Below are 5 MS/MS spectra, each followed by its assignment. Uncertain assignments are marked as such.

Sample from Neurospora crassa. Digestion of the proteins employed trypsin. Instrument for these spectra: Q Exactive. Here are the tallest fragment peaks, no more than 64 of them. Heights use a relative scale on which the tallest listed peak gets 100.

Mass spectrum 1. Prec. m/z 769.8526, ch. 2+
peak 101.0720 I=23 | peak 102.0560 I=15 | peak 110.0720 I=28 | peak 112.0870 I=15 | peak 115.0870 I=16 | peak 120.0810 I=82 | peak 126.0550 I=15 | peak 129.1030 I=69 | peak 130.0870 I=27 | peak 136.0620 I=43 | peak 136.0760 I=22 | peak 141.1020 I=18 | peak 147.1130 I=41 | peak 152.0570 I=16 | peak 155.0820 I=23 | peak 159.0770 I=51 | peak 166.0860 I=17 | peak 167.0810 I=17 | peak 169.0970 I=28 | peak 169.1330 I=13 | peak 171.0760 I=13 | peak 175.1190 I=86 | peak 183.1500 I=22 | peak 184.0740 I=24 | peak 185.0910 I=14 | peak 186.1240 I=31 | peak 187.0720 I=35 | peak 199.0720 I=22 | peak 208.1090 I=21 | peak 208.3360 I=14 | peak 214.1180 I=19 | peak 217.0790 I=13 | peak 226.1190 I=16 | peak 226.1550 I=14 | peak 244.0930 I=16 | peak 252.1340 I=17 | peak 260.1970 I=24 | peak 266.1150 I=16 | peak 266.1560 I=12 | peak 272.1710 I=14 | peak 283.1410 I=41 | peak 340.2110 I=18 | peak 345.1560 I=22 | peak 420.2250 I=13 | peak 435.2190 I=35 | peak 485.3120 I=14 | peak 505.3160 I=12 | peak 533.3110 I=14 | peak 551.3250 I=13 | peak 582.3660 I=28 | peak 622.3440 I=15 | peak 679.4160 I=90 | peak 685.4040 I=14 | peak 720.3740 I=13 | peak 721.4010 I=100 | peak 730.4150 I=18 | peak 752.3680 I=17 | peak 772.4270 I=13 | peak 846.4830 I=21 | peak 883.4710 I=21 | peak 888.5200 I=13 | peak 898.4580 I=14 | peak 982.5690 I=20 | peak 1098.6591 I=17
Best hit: NVS[+79.9663]FQLPSSQSHK [likely]
Measured neutral mass: 1537.691 Da
Annotation:
peak 101.0720 I=23 Q immonium | peak 102.0560 I=15 ? | peak 110.0720 I=28 H immonium | peak 112.0870 I=15 ? | peak 115.0870 I=16 ? | peak 120.0810 I=82 F immonium | peak 126.0550 I=15 ? | peak 129.1030 I=69 y1-H2O+ | peak 130.0870 I=27 y1-NH3+ | peak 136.0620 I=43 ? | peak 136.0760 I=22 ? | peak 141.1020 I=18 ? | peak 147.1130 I=41 y1+ | peak 152.0570 I=16 ? | peak 155.0820 I=23 ? | peak 159.0770 I=51 ? | peak 166.0860 I=17 ? | peak 167.0810 I=17 ? | peak 169.0970 I=28 ? | peak 169.1330 I=13 ? | peak 171.0760 I=13 ? | peak 175.1190 I=86 ? | peak 183.1500 I=22 ? | peak 184.0740 I=24 ? | peak 185.0910 I=14 ? | peak 186.1240 I=31 a2+ | peak 187.0720 I=35 ? | peak 199.0720 I=22 ? | peak 208.1090 I=21 ? | peak 208.3360 I=14 ? | peak 214.1180 I=19 b2+ | peak 217.0790 I=13 ? | peak 226.1190 I=16 ? | peak 226.1550 I=14 ? | peak 244.0930 I=16 ? | peak 252.1340 I=17 ? | peak 260.1970 I=24 ? | peak 266.1150 I=16 ? | peak 266.1560 I=12 ? | peak 272.1710 I=14 ? | peak 283.1410 I=41 b3-H3PO4+ | peak 340.2110 I=18 ? | peak 345.1560 I=22 ? | peak 420.2250 I=13 ? | peak 435.2190 I=35 ? | peak 485.3120 I=14 ? | peak 505.3160 I=12 ? | peak 533.3110 I=14 ? | peak 551.3250 I=13 ? | peak 582.3660 I=28 ? | peak 622.3440 I=15 ? | peak 679.4160 I=90 ? | peak 685.4040 I=14 ? | peak 720.3740 I=13 ? | peak 721.4010 I=100 ? | peak 730.4150 I=18 ? | peak 752.3680 I=17 y7-H2O+ | peak 772.4270 I=13 ? | peak 846.4830 I=21 ? | peak 883.4710 I=21 y8+ | peak 888.5200 I=13 ? | peak 898.4580 I=14 ? | peak 982.5690 I=20 ? | peak 1098.6591 I=17 ?

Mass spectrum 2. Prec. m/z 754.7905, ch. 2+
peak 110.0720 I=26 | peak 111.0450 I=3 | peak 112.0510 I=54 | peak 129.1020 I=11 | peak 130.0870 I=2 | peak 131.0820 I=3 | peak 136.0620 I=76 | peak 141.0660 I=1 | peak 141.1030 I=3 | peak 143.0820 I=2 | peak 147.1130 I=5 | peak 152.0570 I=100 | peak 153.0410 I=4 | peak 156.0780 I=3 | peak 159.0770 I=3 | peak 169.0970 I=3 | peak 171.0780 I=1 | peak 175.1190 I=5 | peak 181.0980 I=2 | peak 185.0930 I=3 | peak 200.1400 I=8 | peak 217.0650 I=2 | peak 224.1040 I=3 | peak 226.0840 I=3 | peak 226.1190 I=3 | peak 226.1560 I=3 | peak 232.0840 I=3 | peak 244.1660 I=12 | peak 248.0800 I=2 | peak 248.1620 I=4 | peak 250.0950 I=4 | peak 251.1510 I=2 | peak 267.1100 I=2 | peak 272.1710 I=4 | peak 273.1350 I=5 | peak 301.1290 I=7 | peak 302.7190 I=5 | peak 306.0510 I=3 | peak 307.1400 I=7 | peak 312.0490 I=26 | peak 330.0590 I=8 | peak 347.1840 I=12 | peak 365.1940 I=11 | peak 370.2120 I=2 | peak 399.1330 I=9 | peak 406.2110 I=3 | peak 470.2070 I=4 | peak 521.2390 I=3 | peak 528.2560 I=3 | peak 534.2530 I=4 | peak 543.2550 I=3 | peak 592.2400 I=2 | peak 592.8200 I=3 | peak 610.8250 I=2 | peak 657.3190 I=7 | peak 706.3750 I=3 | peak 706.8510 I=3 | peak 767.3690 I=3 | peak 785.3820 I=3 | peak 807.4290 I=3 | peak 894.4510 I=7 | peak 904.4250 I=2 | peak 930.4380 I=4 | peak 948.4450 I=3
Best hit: NIHYAT[+79.9663]SSSGS[+79.9663]PK [long shot] / NIHY[+79.9663]ATSSSGS[+79.9663]PK [long shot] / NIHYATS[+79.9663]SSGS[+79.9663]PK [long shot] / NIHYATSS[+79.9663]SGS[+79.9663]PK [long shot]
Measured neutral mass: 1507.566 Da
Annotation, taking the likeliest candidate:
peak 110.0720 I=26 H immonium | peak 111.0450 I=3 ? | peak 112.0510 I=54 ? | peak 129.1020 I=11 y1-H2O+ | peak 130.0870 I=2 y1-NH3+ | peak 131.0820 I=3 ? | peak 136.0620 I=76 ? | peak 141.0660 I=1 ? | peak 141.1030 I=3 ? | peak 143.0820 I=2 ? | peak 147.1130 I=5 y1+ | peak 152.0570 I=100 ? | peak 153.0410 I=4 ? | peak 156.0780 I=3 ? | peak 159.0770 I=3 ? | peak 169.0970 I=3 ? | peak 171.0780 I=1 ? | peak 175.1190 I=5 ? | peak 181.0980 I=2 ? | peak 185.0930 I=3 ? | peak 200.1400 I=8 a2+ | peak 217.0650 I=2 ? | peak 224.1040 I=3 ? | peak 226.0840 I=3 ? | peak 226.1190 I=3 ? | peak 226.1560 I=3 y2-H2O+ | peak 232.0840 I=3 ? | peak 244.1660 I=12 y2+ | peak 248.0800 I=2 ? | peak 248.1620 I=4 ? | peak 250.0950 I=4 ? | peak 251.1510 I=2 ? | peak 267.1100 I=2 ? | peak 272.1710 I=4 ? | peak 273.1350 I=5 ? | peak 301.1290 I=7 ? | peak 302.7190 I=5 ? | peak 306.0510 I=3 ? | peak 307.1400 I=7 ? | peak 312.0490 I=26 ? | peak 330.0590 I=8 ? | peak 347.1840 I=12 b3-H2O+ | peak 365.1940 I=11 b3+ | peak 370.2120 I=2 y4-H3PO4+ | peak 399.1330 I=9 ? | peak 406.2110 I=3 ? | peak 470.2070 I=4 ? | peak 521.2390 I=3 ? | peak 528.2560 I=3 b4+ | peak 534.2530 I=4 ? | peak 543.2550 I=3 ? | peak 592.2400 I=2 y11-H3PO4++ | peak 592.8200 I=3 ? | peak 610.8250 I=2 ? | peak 657.3190 I=7 ? | peak 706.3750 I=3 ? | peak 706.8510 I=3 ? | peak 767.3690 I=3 ? | peak 785.3820 I=3 ? | peak 807.4290 I=3 ? | peak 894.4510 I=7 ? | peak 904.4250 I=2 ? | peak 930.4380 I=4 ? | peak 948.4450 I=3 ?

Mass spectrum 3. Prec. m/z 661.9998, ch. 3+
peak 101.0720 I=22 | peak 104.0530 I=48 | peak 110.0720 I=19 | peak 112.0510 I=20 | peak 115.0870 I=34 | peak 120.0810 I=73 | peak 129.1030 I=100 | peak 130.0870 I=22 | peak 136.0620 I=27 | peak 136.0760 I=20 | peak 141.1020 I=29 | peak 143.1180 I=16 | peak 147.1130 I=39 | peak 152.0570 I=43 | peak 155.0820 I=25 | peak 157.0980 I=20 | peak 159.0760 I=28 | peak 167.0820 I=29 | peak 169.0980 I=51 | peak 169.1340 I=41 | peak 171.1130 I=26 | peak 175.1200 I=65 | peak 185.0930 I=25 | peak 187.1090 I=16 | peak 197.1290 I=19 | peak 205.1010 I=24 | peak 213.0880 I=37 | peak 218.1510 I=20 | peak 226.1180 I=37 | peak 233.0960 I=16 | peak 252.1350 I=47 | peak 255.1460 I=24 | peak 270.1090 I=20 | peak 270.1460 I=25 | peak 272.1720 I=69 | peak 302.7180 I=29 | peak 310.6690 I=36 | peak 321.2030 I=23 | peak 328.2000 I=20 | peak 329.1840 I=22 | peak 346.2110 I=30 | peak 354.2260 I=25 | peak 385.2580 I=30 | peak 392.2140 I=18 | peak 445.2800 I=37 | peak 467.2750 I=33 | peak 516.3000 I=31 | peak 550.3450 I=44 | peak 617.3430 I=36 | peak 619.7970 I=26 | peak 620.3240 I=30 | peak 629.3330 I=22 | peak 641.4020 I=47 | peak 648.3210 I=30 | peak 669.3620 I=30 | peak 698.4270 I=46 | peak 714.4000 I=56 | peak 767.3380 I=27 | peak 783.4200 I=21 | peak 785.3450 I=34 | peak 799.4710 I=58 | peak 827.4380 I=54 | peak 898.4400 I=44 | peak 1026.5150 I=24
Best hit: KTSTS[+79.9663]SLPATMTGPVVQAK [long shot] / KTS[+79.9663]TSSLPATMTGPVVQAK [long shot] / KTSTSS[+79.9663]LPATMTGPVVQAK [long shot] / KTST[+79.9663]SSLPATMTGPVVQAK [long shot]
Measured neutral mass: 1982.978 Da
Annotation, taking the likeliest candidate:
peak 101.0720 I=22 Q immonium | peak 104.0530 I=48 M immonium | peak 110.0720 I=19 ? | peak 112.0510 I=20 ? | peak 115.0870 I=34 ? | peak 120.0810 I=73 ? | peak 129.1030 I=100 y1-H2O+ | peak 130.0870 I=22 y1-NH3+ | peak 136.0620 I=27 ? | peak 136.0760 I=20 ? | peak 141.1020 I=29 ? | peak 143.1180 I=16 ? | peak 147.1130 I=39 y1+ | peak 152.0570 I=43 ? | peak 155.0820 I=25 ? | peak 157.0980 I=20 ? | peak 159.0760 I=28 ? | peak 167.0820 I=29 ? | peak 169.0980 I=51 ? | peak 169.1340 I=41 ? | peak 171.1130 I=26 ? | peak 175.1200 I=65 ? | peak 185.0930 I=25 ? | peak 187.1090 I=16 ? | peak 197.1290 I=19 ? | peak 205.1010 I=24 ? | peak 213.0880 I=37 ? | peak 218.1510 I=20 y2+ | peak 226.1180 I=37 ? | peak 233.0960 I=16 ? | peak 252.1350 I=47 int. PAT-H2O | peak 255.1460 I=24 ? | peak 270.1090 I=20 ? | peak 270.1460 I=25 int. PAT | peak 272.1720 I=69 ? | peak 302.7180 I=29 ? | peak 310.6690 I=36 ? | peak 321.2030 I=23 y6++ | peak 328.2000 I=20 y3-H2O+ | peak 329.1840 I=22 y3-NH3+ | peak 346.2110 I=30 y3+ | peak 354.2260 I=25 ? | peak 385.2580 I=30 ? | peak 392.2140 I=18 ? | peak 445.2800 I=37 y4+ | peak 467.2750 I=33 ? | peak 516.3000 I=31 ? | peak 550.3450 I=44 ? | peak 617.3430 I=36 ? | peak 619.7970 I=26 ? | peak 620.3240 I=30 ? | peak 629.3330 I=22 prec-H3PO4+++ | peak 641.4020 I=47 y6+ | peak 648.3210 I=30 ? | peak 669.3620 I=30 ? | peak 698.4270 I=46 y7+ | peak 714.4000 I=56 ? | peak 767.3380 I=27 b7-H2O+ | peak 783.4200 I=21 ? | peak 785.3450 I=34 b7+ | peak 799.4710 I=58 y8+ | peak 827.4380 I=54 ? | peak 898.4400 I=44 ? | peak 1026.5150 I=24 ?

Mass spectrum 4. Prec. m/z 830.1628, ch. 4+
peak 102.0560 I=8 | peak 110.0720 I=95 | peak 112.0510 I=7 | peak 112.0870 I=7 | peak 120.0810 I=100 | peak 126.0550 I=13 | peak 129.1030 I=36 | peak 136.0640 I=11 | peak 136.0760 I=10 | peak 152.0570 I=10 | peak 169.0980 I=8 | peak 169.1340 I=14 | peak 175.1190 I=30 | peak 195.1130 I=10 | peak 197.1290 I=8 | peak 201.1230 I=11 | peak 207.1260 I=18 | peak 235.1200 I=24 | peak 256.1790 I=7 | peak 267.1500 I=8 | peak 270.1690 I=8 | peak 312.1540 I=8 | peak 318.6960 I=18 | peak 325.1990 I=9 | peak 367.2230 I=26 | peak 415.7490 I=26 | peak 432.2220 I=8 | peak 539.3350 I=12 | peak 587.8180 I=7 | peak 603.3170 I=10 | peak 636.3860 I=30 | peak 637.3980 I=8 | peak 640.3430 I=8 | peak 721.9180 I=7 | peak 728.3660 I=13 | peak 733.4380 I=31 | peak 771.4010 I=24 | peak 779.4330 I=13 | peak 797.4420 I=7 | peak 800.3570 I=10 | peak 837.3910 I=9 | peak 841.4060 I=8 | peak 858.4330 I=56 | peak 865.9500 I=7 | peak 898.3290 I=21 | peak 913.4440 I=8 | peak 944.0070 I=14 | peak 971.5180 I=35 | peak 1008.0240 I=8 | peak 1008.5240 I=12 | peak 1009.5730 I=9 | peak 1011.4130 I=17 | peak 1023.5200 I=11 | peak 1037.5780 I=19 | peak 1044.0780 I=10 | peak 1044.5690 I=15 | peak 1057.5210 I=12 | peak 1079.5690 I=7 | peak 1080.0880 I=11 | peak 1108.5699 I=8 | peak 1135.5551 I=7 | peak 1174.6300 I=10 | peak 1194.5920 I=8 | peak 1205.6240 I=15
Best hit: RVS[+79.9663]LSDVLNAHPVDSTGLGNPHISPLEQER [likely] / RVSLS[+79.9663]DVLNAHPVDSTGLGNPHISPLEQER [long shot]
Protein: Uncharacterized protein (NCU08420, Q7SBY8) | Measured neutral mass: 3316.622 Da
Annotation, taking the likeliest candidate:
peak 102.0560 I=8 E immonium | peak 110.0720 I=95 H immonium | peak 112.0510 I=7 ? | peak 112.0870 I=7 R-NH3 immonium | peak 120.0810 I=100 b2-NH3++ | peak 126.0550 I=13 ? | peak 129.1030 I=36 ? | peak 136.0640 I=11 ? | peak 136.0760 I=10 ? | peak 152.0570 I=10 ? | peak 169.0980 I=8 ? | peak 169.1340 I=14 int. PV-CO | peak 175.1190 I=30 y1+ | peak 195.1130 I=10 ? | peak 197.1290 I=8 int. PV | peak 201.1230 I=11 int. LS | peak 207.1260 I=18 int. HP-CO | peak 235.1200 I=24 int. HP | peak 256.1790 I=7 b2+ | peak 267.1500 I=8 ? | peak 270.1690 I=8 ? | peak 312.1540 I=8 b5++ | peak 318.6960 I=18 ? | peak 325.1990 I=9 b3-H3PO4+ | peak 367.2230 I=26 ? | peak 415.7490 I=26 ? | peak 432.2220 I=8 y3+ | peak 539.3350 I=12 ? | peak 587.8180 I=7 b11-H3PO4++ | peak 603.3170 I=10 y10++ | peak 636.3860 I=30 ? | peak 637.3980 I=8 ? | peak 640.3430 I=8 b6-H3PO4+ | peak 721.9180 I=7 ? | peak 728.3660 I=13 y20+++ | peak 733.4380 I=31 ? | peak 771.4010 I=24 y6+ | peak 779.4330 I=13 ? | peak 797.4420 I=7 ? | peak 800.3570 I=10 ? | peak 837.3910 I=9 b7+ | peak 841.4060 I=8 y7-NH3+ | peak 858.4330 I=56 y7+ | peak 865.9500 I=7 b17-H3PO4++ | peak 898.3290 I=21 ? | peak 913.4440 I=8 ? | peak 944.0070 I=14 ? | peak 971.5180 I=35 y8+ | peak 1008.0240 I=8 b20-H3PO4++ | peak 1008.5240 I=12 b20-H3PO4++ isotope | peak 1009.5730 I=9 ? | peak 1011.4130 I=17 ? | peak 1023.5200 I=11 y19++ | peak 1037.5780 I=19 b10-H3PO4+ | peak 1044.0780 I=10 ? | peak 1044.5690 I=15 ? | peak 1057.5210 I=12 ? | peak 1079.5690 I=7 ? | peak 1080.0880 I=11 ? | peak 1108.5699 I=8 y9+ | peak 1135.5551 I=7 b10+ | peak 1174.6300 I=10 b11-H3PO4+ | peak 1194.5920 I=8 ? | peak 1205.6240 I=15 y10+

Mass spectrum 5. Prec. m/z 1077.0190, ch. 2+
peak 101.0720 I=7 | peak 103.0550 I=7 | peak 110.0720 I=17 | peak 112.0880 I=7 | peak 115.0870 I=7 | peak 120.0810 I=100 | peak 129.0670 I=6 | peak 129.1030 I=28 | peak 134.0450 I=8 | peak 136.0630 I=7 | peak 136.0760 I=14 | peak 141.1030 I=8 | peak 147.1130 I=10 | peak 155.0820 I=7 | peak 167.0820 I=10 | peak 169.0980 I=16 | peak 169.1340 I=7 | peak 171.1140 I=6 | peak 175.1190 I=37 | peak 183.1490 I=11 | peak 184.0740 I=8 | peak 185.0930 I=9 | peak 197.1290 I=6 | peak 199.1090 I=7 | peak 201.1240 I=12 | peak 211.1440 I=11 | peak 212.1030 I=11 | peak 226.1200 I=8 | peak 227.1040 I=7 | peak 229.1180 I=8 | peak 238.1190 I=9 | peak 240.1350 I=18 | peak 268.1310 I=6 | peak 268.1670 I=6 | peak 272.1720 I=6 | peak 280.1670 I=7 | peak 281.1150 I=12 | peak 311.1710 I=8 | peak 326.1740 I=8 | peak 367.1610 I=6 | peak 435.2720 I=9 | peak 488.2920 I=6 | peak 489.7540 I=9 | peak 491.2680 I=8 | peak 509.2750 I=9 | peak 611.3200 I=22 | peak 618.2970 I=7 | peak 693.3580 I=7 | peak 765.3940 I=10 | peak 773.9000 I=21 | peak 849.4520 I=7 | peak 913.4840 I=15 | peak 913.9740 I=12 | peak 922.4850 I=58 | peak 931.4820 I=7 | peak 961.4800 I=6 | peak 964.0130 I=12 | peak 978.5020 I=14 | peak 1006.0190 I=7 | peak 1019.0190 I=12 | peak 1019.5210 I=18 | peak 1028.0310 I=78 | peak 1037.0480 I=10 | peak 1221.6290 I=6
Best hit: AGT[+79.9663]PSLPLDKDEREEFLR [very likely]
Bond coverage: 9 of 17 | Protein: Kinesin heavy chain (kin, P48467) | Measured neutral mass: 2152.023 Da | Residues whose order the peaks leave open: A1-G2, P4-L6, P7-D9, K10-D11, F16-L17
Annotation:
peak 101.0720 I=7 a2+ | peak 103.0550 I=7 ? | peak 110.0720 I=17 ? | peak 112.0880 I=7 R-NH3 immonium | peak 115.0870 I=7 ? | peak 120.0810 I=100 F immonium | peak 129.0670 I=6 b2+ | peak 129.1030 I=28 ? | peak 134.0450 I=8 ? | peak 136.0630 I=7 ? | peak 136.0760 I=14 ? | peak 141.1030 I=8 ? | peak 147.1130 I=10 ? | peak 155.0820 I=7 ? | peak 167.0820 I=10 int. PS-H2O | peak 169.0980 I=16 ? | peak 169.1340 I=7 ? | peak 171.1140 I=6 ? | peak 175.1190 I=37 y1+ | peak 183.1490 I=11 int. LP-CO | peak 184.0740 I=8 ? | peak 185.0930 I=9 int. PS | peak 197.1290 I=6 ? | peak 199.1090 I=7 ? | peak 201.1240 I=12 int. SL | peak 211.1440 I=11 int. LP | peak 212.1030 I=11 b3-H3PO4+ | peak 226.1200 I=8 ? | peak 227.1040 I=7 ? | peak 229.1180 I=8 int. LD | peak 238.1190 I=9 ? | peak 240.1350 I=18 ? | peak 268.1310 I=6 ? | peak 268.1670 I=6 ? | peak 272.1720 I=6 ? | peak 280.1670 I=7 ? | peak 281.1150 I=12 ? | peak 311.1710 I=8 ? | peak 326.1740 I=8 int. PLD | peak 367.1610 I=6 ? | peak 435.2720 I=9 y3+ | peak 488.2920 I=6 ? | peak 489.7540 I=9 ? | peak 491.2680 I=8 ? | peak 509.2750 I=9 b6-H3PO4+ | peak 611.3200 I=22 y9++ | peak 618.2970 I=7 ? | peak 693.3580 I=7 y5+ | peak 765.3940 I=10 y12-NH3++ | peak 773.9000 I=21 y12++ | peak 849.4520 I=7 y6+ | peak 913.4840 I=15 y15-H2O++ | peak 913.9740 I=12 y15-NH3++ | peak 922.4850 I=58 y15++ | peak 931.4820 I=7 ? | peak 961.4800 I=6 y7-NH3+ | peak 964.0130 I=12 y16-H3PO4++ | peak 978.5020 I=14 y7+ | peak 1006.0190 I=7 ? | peak 1019.0190 I=12 ? | peak 1019.5210 I=18 ? | peak 1028.0310 I=78 prec-H3PO4++ | peak 1037.0480 I=10 ? | peak 1221.6290 I=6 y9+